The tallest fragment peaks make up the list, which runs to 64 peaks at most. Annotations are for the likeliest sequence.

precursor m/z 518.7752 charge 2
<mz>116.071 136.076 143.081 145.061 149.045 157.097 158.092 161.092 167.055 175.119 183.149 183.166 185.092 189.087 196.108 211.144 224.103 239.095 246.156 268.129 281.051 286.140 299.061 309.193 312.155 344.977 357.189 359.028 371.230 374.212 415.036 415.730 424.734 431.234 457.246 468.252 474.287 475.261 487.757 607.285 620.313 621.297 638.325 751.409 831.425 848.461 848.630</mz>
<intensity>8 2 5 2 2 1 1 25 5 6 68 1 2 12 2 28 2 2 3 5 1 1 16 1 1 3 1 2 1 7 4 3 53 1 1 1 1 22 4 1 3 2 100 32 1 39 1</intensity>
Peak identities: 175.119 y1; 246.156 y2; 374.212 y3; 475.261 y4; 638.325 y5; 751.409 y6; 848.461 y7; 424.734 y7²⁺; 468.252 y8²⁺; 189.087 b2; 286.140 b3; 158.092 y1-NH3; 357.189 y3-NH3; 620.313 y5-H2O; 621.297 y5-NH3; 415.730 y7-H2O²⁺; 268.129 b3-H2O; 161.092 a2; 157.097 internal SP-CO; 183.149 internal PI-CO; 185.092 internal SP; 211.144 internal PI; 136.076 imm. Y
Interpretation: TSPIYTQAR (0.99)
Modified residues: none
Chemical formula: C45H73N13O15
Monoisotopic mass: 1035.5349 Da
Bonds covered: 8 of 8
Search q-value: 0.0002

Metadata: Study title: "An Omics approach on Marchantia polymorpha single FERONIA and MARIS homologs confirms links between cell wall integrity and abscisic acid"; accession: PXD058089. The sample was sourced from Marchantia polymorpha. Sample conditions: run type: fraction series; material: thallus with rhizoids; pooled conditions: Tak-1, Tak-2, Mpfer-1, Mpmri-1; extract: strong cation exchange fractionation; fraction: SCX fraction 6. Cleaved with trypsin. Fragmentation by HCD; spectra measured on Q Exactive Plus.